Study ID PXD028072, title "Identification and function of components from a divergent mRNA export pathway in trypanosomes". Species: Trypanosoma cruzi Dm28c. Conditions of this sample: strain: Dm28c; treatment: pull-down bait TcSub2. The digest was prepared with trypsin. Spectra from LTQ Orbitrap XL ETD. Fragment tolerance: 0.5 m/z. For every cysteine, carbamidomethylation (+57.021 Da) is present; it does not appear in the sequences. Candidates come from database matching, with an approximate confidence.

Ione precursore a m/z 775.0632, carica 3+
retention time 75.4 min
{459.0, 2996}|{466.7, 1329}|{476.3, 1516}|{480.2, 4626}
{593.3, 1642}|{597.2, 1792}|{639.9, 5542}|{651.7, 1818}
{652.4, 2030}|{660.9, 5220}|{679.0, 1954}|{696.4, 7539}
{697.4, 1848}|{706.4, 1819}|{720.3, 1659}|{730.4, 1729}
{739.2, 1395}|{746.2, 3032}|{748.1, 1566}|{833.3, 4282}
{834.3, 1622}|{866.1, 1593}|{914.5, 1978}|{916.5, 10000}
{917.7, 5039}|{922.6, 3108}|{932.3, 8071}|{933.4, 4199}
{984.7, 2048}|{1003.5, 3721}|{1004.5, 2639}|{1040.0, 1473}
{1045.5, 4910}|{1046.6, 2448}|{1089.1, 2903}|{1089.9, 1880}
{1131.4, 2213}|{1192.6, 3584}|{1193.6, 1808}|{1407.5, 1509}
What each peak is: 916.5 -> y8+, 932.3 -> b8+, 696.4 -> y12++, 639.9 -> b11++, 660.9 -> y11++, 917.7 -> y8+ M+1, 1045.5 -> y9+, 480.2 -> y4+, 833.3 -> b7+, 933.4 -> b8+ M+1, 1003.5 -> b9+, 1192.6 -> y10+, 922.6 -> b16++, 746.2 -> y13++, 1089.1 -> b19++, 1004.5 -> b9+ M+1, 1046.6 -> y9+ M+1, 1131.4 -> b10+, 706.4 -> y6+, 1193.6 -> y10+ M+1, 597.2 -> y10++, 720.3 -> b6+, 593.3 -> y5+, 834.3 -> b7+ M+1, 866.1 -> b15++, 1407.5 -> b12+, 466.7 -> b8++
Match: CMGLEELVAQM(ox)EPLLIYAVK - 0.99
Modifications: oxidation on M11 | Chemical formula: C103H171N23O31S3 | Calculated mass: 2322.1673 Da | Intensity explained: 80% | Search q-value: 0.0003 | Source protein: Uncharacterized protein (TCDM_06825, V5BFQ6) | Measured neutral mass: 2322.168 Da